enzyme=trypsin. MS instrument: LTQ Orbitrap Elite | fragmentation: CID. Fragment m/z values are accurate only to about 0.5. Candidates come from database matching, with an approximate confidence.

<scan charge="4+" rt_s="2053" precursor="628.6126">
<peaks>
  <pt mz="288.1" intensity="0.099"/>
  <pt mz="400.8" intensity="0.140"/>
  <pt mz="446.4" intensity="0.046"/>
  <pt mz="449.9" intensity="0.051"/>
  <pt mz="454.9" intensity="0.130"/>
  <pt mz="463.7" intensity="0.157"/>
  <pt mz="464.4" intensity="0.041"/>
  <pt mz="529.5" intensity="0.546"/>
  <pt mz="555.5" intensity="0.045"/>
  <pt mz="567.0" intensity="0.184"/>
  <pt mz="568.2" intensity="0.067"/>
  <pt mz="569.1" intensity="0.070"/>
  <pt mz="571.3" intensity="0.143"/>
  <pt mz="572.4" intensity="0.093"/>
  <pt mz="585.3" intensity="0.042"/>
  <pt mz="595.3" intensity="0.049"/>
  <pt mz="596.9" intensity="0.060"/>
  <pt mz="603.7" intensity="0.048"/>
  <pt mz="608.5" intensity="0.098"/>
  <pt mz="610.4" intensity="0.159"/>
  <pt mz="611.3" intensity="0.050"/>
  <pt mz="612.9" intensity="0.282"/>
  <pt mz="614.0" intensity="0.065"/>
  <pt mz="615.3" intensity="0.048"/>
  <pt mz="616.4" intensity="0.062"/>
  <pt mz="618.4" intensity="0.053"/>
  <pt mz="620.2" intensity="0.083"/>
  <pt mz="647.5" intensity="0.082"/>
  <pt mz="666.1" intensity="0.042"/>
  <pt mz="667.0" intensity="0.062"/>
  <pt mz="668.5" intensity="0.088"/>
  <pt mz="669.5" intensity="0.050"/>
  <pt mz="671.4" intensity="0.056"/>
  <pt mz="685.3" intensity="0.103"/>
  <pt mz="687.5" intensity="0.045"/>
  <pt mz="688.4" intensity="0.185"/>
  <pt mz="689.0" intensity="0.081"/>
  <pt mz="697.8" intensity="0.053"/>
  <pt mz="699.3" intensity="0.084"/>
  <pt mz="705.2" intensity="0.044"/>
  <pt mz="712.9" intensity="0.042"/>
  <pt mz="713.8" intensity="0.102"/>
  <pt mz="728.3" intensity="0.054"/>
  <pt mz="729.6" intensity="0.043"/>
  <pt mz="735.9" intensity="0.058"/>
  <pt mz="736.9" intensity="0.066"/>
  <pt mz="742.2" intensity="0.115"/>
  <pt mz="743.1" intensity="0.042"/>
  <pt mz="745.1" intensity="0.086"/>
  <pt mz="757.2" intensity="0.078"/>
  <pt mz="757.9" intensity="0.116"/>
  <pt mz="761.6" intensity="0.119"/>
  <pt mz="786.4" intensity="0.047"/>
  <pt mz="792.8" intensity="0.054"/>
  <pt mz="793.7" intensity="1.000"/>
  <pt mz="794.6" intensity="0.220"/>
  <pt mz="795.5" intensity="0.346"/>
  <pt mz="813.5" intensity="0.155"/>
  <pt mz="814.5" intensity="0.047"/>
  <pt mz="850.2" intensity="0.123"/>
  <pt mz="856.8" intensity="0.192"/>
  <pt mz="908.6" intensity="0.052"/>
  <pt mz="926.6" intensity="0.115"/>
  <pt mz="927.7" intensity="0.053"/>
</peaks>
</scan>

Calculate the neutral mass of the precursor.
2510.421 Da, where the mass equals 4 times (m/z − 1.00728).

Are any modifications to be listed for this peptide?
Yes, list oxidation on M13.

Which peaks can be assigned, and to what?
- 288.1: y2
- 571.3: y5
- 699.3: y6
- 400.8: y7++
- 688.4: y12++
- 745.1: y13++
- 793.7: y14++
- 529.5: y14+++
- 850.2: y15++
- 567.0: y15+++
- 685.3: b6
- 813.5: b7
- 926.6: b8
- 463.7: b8++
- 612.9: b11++
- 856.8: b15++
- 908.6: b8-H2O
- 742.2: b20+++ or b13++
- 795.5: y21+++ or b7-H2O
- 814.5: b7 isotope
- 927.7: b8 isotope

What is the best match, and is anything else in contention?
1. KLSNELKIPISIM(+15.99)LDTKGPEIR [secure]

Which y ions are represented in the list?
y2, y5, y6, y7, y12, y13, y14 and y15.

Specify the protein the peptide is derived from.
Pyruvate kinase (pyk, Q4AAK7, Mesomycoplasma hyopneumoniae), residues 57 to 78.

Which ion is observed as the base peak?
Peak m/z 793.7 -> y14++: the last 14 residues (PISIMLDTKGPEIR), charge 2+.

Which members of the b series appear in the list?
b6, b7, b8, b11 and b15.